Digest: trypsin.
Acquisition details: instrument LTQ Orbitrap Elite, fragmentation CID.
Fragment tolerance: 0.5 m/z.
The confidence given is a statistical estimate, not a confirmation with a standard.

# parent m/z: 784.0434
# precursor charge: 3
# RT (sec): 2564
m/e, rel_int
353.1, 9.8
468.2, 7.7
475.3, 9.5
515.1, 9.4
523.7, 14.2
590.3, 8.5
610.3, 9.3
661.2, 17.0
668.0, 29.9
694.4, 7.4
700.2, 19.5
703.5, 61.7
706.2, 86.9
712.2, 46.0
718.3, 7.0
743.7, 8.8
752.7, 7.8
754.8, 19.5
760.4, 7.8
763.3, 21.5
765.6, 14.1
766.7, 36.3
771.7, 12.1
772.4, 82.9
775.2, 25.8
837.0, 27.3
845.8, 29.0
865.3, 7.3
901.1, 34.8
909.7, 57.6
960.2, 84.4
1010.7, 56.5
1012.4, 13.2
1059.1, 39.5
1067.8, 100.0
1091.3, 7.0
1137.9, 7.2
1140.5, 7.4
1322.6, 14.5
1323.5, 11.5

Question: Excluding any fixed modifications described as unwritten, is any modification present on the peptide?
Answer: No, none to report.

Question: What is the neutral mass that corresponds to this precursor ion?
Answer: 2349.108 Da, which is the difference m/z − 1.00728 multiplied by 3.

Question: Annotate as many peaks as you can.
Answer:
475.3,y4
590.3,y5
718.3,y6
865.3,y7
1012.4,y8
1140.5,y10
668.0,y12^2
703.5,y13^2
752.7,y14^2
845.8,y16^2
909.7,y17^2
960.2,y18^2
1010.7,y19^2
1067.8,y20^2
712.2,y20^3
661.2,b6
743.7,b15^2
694.4,y13-H2O^2
515.1,b5-H2O
772.4,y15-H2O^2 or b7-NH3

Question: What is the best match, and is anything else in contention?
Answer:
1. SENTTQQGVAGHGAFFQDTNLK - 0.99

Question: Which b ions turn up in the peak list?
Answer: b6 and b15.

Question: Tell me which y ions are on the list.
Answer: y4, y5, y6, y7, y8, y10, y12, y13, y14, y16, y17, y18, y19 and y20.

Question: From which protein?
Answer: Heterodisulfide reductase subunit B (BAE27_00995, A0A1E7YR02), residues 5 to 26 (shared; other genes: 1).